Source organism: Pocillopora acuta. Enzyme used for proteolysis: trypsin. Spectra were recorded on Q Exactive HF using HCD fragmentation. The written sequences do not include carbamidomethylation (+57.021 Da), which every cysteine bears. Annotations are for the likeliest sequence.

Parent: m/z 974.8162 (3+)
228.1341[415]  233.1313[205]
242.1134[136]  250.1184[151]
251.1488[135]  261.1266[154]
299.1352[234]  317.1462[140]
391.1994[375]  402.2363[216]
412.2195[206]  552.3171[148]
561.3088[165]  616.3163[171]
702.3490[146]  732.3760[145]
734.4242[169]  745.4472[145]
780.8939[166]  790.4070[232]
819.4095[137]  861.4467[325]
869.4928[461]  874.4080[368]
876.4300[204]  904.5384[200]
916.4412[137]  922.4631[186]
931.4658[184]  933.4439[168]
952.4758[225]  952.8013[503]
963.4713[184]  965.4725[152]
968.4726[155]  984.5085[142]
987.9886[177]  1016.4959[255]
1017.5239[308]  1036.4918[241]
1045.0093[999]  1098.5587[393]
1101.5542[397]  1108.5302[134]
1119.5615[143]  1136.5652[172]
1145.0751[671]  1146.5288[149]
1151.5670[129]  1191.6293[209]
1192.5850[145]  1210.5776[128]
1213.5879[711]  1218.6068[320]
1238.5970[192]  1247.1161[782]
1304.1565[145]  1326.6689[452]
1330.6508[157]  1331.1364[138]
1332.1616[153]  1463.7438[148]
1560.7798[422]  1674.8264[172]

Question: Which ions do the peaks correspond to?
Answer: int GLG (228.13), b3-18 (242.11), int HI (251.15), b4-18 (299.14), b4 (317.15), b5-18 (412.22), y4 (552.32), b7-18 (616.32), y12^2 (732.38), y13^2 (780.89), y7 (869.49), y8 (984.51), y17^2 (987.99), y18^2 (1016.50), y19-17^2 (1036.49), y19^2 (1045.01), y9 (1098.56), y20^2 (1101.55), y21-17^2 (1136.57), y21^2 (1145.08), y10 (1213.59), y22^2 (1218.61), y23-17^2 (1238.60), y23^2 (1247.12), y11 (1326.67), y25^2 (1332.16), y12 (1463.74), y13 (1560.78), y14 (1674.83)

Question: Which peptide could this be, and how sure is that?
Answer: GTTGLGFSIGGGKDNPHIDNDFGIYITR [99%]

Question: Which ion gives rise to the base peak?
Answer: At m/z 1045.0093: y19^2, corresponding to the last 19 residues (GGGKDNPHIDNDFGIYITR), charge 2+.

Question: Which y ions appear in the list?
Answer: y4, y7, y8, y9, y10, y11, y12, y13, y14, y17, y18, y19, y20, y21, y22, y23 and y25.

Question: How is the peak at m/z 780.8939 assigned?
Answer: The peak at m/z 780.8939 comes from y13^2, that is, the last 13 residues (PHIDNDFGIYITR), charge 2+.

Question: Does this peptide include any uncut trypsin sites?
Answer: Yes, 1; the enzyme did not cut after K13.